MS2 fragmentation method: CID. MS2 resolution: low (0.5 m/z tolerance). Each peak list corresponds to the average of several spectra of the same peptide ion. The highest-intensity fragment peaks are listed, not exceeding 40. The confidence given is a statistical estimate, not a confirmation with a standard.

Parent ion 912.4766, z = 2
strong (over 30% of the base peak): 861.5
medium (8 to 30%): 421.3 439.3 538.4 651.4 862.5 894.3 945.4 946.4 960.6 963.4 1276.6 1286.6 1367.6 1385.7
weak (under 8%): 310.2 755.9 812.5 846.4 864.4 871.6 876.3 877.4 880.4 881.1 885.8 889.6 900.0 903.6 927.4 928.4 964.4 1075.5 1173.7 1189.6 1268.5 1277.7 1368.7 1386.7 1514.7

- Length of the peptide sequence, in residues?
  16 amino acid residues.

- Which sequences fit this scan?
  VTLSM[Oxidation]SNDVPLLVEYK
Certainty: 0.99

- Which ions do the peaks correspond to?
  861.5: y(7); 862.5: y(7) 13C; 963.4: b(9); 1385.7: b(13); 945.4: b(9)-H2O; 439.3: y(3); 538.4: y(4) or y(9)++; 1276.6: y(11); 421.3: y(3)-H2O; 960.6: y(8); 1367.6: b(13)-H2O; 1286.6: b(12); 651.4: y(5); 812.5: y(14)++; 864.4: b(8); 1386.7: b(13) 13C; 1075.5: y(9); 1189.6: y(10); 755.9: y(13)++; 903.6: precursor-H2O++; 1268.5: b(12)-H2O; 1277.7: y(11) 13C; 846.4: b(8)-H2O; 964.4: b(9) 13C; 310.2: y(2); 1514.7: b(14); 1173.7: b(11)